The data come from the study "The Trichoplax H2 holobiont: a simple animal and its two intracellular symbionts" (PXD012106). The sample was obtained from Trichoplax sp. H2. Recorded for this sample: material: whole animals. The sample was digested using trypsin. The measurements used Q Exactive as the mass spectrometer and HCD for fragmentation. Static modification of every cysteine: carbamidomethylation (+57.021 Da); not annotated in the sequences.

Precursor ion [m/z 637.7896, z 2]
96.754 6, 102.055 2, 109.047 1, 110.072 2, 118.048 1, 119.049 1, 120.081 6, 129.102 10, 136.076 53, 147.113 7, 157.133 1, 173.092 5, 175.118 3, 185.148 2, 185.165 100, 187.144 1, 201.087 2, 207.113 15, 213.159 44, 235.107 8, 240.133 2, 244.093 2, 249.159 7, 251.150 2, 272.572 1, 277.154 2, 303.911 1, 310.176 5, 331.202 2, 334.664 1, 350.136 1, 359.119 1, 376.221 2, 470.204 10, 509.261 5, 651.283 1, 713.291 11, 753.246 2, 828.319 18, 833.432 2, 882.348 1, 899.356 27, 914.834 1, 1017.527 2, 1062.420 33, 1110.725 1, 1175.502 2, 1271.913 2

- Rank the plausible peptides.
  VLYADNECYK
Confidence in the match: 99%

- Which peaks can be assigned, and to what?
  147.11 y1 | 310.18 y2 | 470.20 y3 | 713.29 y5 | 828.32 y6 | 899.36 y7 | 1062.42 y8 | 1175.50 y9 | 213.16 b2 | 376.22 b3 | 129.10 y1-H2O | 185.17 a2 | 207.11 int(YA-CO) | 235.11 int(YA) | 244.09 int(NE) | 249.16 int(LY-CO) | 277.15 int(LY) | 350.14 int(YAD) | 359.12 int(DNE) | 102.06 immonium E | 136.08 immonium Y

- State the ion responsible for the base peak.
  For m/z 185.165, the assignment is a2: the first 2 residues (VL), charge 1+, minus CO.

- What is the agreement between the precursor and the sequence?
  The mass error is -0.2 ppm, as the calculated m/z is 637.7897.

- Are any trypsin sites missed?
  Missed cleavages: none.

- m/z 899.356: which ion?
  m/z 899.356 corresponds to y7, i.e. the last 7 residues (ADNECYK), charge 1+.